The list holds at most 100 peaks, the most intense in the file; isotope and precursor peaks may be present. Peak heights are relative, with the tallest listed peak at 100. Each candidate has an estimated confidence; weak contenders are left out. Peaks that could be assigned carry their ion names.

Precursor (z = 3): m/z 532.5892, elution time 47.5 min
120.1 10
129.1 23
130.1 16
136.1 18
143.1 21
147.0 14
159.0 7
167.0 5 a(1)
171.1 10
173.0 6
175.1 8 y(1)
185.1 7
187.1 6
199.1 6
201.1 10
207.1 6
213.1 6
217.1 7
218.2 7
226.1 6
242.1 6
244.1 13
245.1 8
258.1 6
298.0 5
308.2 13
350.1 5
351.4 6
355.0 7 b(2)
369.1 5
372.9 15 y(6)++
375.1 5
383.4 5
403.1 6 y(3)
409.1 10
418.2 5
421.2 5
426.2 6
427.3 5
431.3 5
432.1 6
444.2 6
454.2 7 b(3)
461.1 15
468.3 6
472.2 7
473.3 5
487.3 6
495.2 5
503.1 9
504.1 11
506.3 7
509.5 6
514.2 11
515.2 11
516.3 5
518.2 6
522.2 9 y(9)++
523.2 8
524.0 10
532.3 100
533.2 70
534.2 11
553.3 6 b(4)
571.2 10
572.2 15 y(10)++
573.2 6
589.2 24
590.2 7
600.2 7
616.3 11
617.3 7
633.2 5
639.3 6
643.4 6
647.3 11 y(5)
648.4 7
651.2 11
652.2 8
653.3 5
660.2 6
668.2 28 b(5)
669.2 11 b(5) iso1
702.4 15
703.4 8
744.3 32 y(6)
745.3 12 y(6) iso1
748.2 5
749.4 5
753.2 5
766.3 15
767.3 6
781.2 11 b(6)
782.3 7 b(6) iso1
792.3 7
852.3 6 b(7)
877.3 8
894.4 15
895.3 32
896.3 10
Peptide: H[Carbamidomethyl]C[Carbamidomethyl]VVDIAPDEVER
Confidence: low
Could also be: [Carbamidomethyl]-HC[Carbamidomethyl]VVDIAPDEVER - very low
The fragments leave the site open.
Neutral mass: 1594.746 Da

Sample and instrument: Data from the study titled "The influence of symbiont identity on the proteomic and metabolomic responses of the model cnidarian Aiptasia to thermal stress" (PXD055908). Sample origin: Exaiptasia diaphana. Sample conditions: material: host tissue fraction (symbionts removed). Protease used: trypsin. These are HCD spectra acquired on Orbitrap Fusion Lumos. Fragment tolerance: 0.5 m/z.